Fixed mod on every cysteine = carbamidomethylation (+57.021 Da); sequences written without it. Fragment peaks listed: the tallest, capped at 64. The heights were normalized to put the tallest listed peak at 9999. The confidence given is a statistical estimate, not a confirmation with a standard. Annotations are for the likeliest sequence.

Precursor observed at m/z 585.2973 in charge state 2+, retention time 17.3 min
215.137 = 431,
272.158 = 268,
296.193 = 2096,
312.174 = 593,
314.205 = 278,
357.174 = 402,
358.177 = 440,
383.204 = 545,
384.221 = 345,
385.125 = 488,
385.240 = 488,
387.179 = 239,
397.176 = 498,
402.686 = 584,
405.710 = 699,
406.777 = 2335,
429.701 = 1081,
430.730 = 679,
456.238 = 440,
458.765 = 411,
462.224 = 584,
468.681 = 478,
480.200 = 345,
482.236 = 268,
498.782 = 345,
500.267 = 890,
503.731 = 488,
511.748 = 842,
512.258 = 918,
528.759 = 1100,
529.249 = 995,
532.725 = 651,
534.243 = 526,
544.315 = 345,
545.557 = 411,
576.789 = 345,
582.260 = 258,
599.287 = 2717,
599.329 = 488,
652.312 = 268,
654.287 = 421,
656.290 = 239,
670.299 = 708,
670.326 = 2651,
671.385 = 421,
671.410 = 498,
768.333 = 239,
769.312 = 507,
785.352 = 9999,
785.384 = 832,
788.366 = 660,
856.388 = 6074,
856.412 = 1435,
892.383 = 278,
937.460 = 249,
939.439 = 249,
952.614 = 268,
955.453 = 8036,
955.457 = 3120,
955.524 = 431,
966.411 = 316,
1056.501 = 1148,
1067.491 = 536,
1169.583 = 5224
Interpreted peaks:
312.174 y(2) +HR
512.258 y(4) +EA
599.287 y(5) +S
670.326 y(6) +A
785.352 y(7) +D
856.388 y(8) +A
955.457 y(9) +V
1056.501 y(10) +T
528.759 y(10)^2+
215.137 b(2) +IT
314.205 b(3) +V
385.240 b(4) +A
500.267 b(5) +D
582.260 y(5)-17
652.312 y(6)-18
768.333 y(7)-17
937.460 y(9)-18
296.193 b(3)-18
576.789 parent-17^2+
1169.583 parent
272.158 internal TVA
357.174 internal VADA
Rank 1: ITVADASEAHR (prob. 99%)
PTMs: none
Molecular formula: C48H80N16O18
Calculated monoisotopic mass: 1168.5836 Da
Error: -3.1 ppm
Intensity explained: 56%
Bonds covered: 8 of 10
Source protein: prephenate dehydrogenase (CCNA_02307, A0A0H3CA35)
Precursor neutral mass: 1168.580 Da
Specificity: one end was not made by the enzyme

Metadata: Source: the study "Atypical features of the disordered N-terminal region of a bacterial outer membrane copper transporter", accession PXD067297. The sample analysed here came from Caulobacter vibrioides NA1000. The sample: strain: NA1000; medium: PYE. Protease for the digest: trypsin. The mass spectrometer was timsTOF Pro.